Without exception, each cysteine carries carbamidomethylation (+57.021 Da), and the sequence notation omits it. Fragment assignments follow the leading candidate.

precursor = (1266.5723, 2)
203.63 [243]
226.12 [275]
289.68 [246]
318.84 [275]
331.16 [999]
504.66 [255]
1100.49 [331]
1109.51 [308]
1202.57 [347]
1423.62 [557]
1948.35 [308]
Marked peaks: [(331.16, "y4"), (1423.62, "y13"), (1100.49, "y10"), (1109.51, "b13"), (226.12, "internal PQ")]
Candidate peptides:
1. VDLAGGPEQGAGGPPEPQQQCQPGAS | 60%
Neutral mass: 2531.130 Da

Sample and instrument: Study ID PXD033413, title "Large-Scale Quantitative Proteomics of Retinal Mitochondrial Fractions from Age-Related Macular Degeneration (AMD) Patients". Organism of origin: Homo sapiens. Recorded for this sample: material: retinal pigment epithelium, organelle-enriched fraction; clinical group: no AMD (Minnesota Grading System stage 1). Proteins were subjected to digestion with trypsin. MS used: Orbitrap Fusion Lumos.